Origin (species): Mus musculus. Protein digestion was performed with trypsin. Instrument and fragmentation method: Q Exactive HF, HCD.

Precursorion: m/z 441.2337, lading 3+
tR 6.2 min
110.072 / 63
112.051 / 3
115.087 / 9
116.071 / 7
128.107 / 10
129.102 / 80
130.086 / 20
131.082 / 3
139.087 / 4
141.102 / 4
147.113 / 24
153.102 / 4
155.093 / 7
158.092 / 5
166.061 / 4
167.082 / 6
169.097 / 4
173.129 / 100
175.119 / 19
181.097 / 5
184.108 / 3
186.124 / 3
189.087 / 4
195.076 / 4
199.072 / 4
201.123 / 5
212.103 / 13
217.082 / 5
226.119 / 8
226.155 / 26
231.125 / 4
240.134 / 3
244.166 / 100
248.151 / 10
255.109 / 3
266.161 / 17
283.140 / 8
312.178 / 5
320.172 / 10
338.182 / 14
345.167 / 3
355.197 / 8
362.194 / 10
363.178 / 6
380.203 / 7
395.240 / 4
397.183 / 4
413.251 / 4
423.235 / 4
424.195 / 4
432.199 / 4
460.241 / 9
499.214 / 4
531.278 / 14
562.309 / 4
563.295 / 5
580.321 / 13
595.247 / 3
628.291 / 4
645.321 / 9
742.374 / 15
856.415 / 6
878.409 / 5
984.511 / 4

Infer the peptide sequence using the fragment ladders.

Precursor (3+) at m/z 441.2337: neutral mass 1320.679 Da.

Reading the y ions from the C-terminus, with water plus a proton (19.018) as the start:
y1 147.113: +128.095 = K
y2 244.166: +97.053 = P
y4 460.241: +216.075 = a gap (could be D + T, or E + S, in either order)
y5 531.278: +71.037 = A
y6 645.321: +114.043 = N
y7 742.374: +97.053 = P
y8 856.415: +114.041 = N
y9 984.511: +128.096 = K
Delta (MH+ - last y): 337.18 = unidentified residues

b series, read from the N-terminus, starting from a proton (1.007):
b2 201.123: +200.116 = a gap (could be L/I + S, or T + V, in either order)
b3 338.182: +137.059 = H
b5 580.321: +242.139 = a gap (could be E + L/I, or K + N, in either order)

Putting the steps together: (200.116 Da)HKNPNA(216.075 Da)PK. This is not a full sequence.

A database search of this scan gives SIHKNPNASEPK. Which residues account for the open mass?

200.116 Da is SI, whose residues add up to 200.116.
216.075 Da is SE, whose residues add up to 216.075.
Its calculated mass is 1320.679 Da, and the precursor gives 1320.679.

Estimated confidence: confident
Peaks accounted for: 147.113 (y1), 244.166 (y2), 460.241 (y4), 531.278 (y5), 645.321 (y6), 742.374 (y7), 856.415 (y8), 984.511 (y9), 201.123 (b2), 338.182 (b3), 580.321 (b5), 129.102 (y1-18), 130.086 (y1-17), 226.155 (y2-18), 355.197 (y3-18), 628.291 (y6-17), 363.178 (y7-17^2), 320.172 (b3-18), 562.309 (b5-18), 563.295 (b5-17), 173.129 (a2), 184.108 (internal NP-28), 189.087 (internal SE-28), 199.072 (internal SE-18), 212.103 (internal NP), 217.082 (internal SE), 266.161 (internal HK), 283.140 (internal PNA), 380.203 (internal HKN), 397.183 (internal NPNA), 499.214 (internal PNASE), 110.072 (immonium H)